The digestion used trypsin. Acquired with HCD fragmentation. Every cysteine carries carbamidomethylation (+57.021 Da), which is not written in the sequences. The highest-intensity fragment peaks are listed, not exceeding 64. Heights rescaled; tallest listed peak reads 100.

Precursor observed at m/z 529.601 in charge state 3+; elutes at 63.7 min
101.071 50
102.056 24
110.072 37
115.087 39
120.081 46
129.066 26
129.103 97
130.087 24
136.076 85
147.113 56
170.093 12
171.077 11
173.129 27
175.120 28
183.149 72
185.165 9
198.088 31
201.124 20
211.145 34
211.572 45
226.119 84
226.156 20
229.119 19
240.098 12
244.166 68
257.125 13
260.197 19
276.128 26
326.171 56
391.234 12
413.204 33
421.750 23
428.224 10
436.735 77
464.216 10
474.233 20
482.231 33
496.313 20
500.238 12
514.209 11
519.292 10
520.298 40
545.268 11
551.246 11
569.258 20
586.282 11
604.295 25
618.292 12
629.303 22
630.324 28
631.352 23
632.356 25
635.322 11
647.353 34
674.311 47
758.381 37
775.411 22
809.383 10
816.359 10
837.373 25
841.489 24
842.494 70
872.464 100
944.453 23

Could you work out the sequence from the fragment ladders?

The neutral mass of the precursor (m/z 529.601, 3+) is 1585.781 Da.

The y series goes from the C-terminus, and its starting value is water plus a proton (19.018):
y1 147.113: +128.095 = K
y2 244.166: +97.053 = P
y3 391.234: +147.068 = F
y4 519.292: +128.058 = Q
y5 647.353: +128.061 = Q
y6 775.411: +128.058 = Q
y7 872.464: +97.053 = P
Last y ion to MH+: 714.32 = residues left unassigned

b ladder (N-terminus first), start = proton (1.007):
b2 211.145: +210.138 = a mass that would fit L/I + P
b3 326.171: +115.026 = D
b4 413.204: +87.033 = S
b5 500.238: +87.034 = S

Between the cleavages of b 500.238 and y 872.464, by the precursor mass: 215.09 = a mass that would fit N + T, or Q + S

Sequence with mass gaps: {210.138}DSS{215.09}PQQQFPK.

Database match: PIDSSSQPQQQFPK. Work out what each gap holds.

210.138 = PI (calculated 210.137)
215.09 = SQ (calculated 215.091)
Peptide mass: 1585.774 Da (calculated).

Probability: 99%
Assignments:
147.11 y1
244.17 y2
391.23 y3
519.29 y4
647.35 y5
775.41 y6
872.46 y7
436.74 y7^2
211.15 b2
326.17 b3
413.20 b4
500.24 b5
129.10 y1-H2O
130.09 y1-NH3
226.16 y2-H2O
630.32 y5-NH3
758.38 y6-NH3
428.22 y7-NH3^2
569.26 b6-H2O
183.15 a2
629.30 internal PQQQF
101.07 imm(Q)
120.08 imm(F)